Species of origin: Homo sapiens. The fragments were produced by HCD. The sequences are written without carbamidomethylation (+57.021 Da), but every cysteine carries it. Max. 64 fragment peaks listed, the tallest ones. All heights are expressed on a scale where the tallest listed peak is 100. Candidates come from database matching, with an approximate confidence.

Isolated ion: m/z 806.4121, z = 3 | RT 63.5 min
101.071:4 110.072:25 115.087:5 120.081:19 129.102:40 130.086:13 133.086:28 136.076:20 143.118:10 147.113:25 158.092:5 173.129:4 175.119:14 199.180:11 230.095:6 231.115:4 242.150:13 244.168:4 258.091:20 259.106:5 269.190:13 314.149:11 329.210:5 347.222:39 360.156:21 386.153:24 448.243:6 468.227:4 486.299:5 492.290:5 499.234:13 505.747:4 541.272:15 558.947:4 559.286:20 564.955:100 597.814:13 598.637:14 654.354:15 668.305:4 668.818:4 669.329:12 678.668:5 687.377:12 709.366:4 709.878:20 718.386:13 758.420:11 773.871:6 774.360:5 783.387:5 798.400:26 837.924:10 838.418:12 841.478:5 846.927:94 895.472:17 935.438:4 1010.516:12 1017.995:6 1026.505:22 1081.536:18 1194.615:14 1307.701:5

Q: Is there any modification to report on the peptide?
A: None to report.

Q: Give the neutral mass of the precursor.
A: 2416.214 Da, where the mass equals 3 times (m/z − 1.00728).

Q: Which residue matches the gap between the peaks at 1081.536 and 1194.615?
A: The residue mass of leucine or isoleucine (L/I) is 113.084, which matches the gap of 113.079.

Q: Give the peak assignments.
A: y1 (147.113), y4 (486.299), y6 (687.377), y7 (758.420), y8 (895.472), y8^2+ (448.243), y9^2+ (505.747), y10 (1081.536), y10^2+ (541.272), y11 (1194.615), y11^2+ (597.814), y12 (1307.701), y12^2+ (654.354), y13^2+ (718.386), y14^2+ (798.400), y15^2+ (846.927), y1-H2O (129.102), y1-NH3 (130.086), y13-NH3^2+ (709.878), y15-H2O^2+ (837.924), y15-NH3^2+ (838.418), y18-NH3^2+ (1026.505), internal PC-CO (230.095), internal QL (242.150), internal PC (258.091), internal PCQL (499.234), immonium Q (101.071), immonium H (110.072), immonium F (120.081), immonium Y (136.076)

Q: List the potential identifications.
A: YGKQFTPCQLLADHANSPNKK
Reliability: 0.90
Next best: nothing close

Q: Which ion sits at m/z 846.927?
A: The annotation at m/z 846.927 is y15^2+, which stands for the last 15 residues (PCQLLADHANSPNKK), charge 2+.

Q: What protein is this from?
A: Trifunctional enzyme subunit alpha, mitochondrial (HADHA, P40939), residues 740 to 760.

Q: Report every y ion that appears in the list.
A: y1, y4, y6, y7, y8, y9, y10, y11, y12, y13, y14 and y15.

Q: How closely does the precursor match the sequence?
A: The theoretical value, m/z 806.4059, yields a relative error of +7.7 ppm.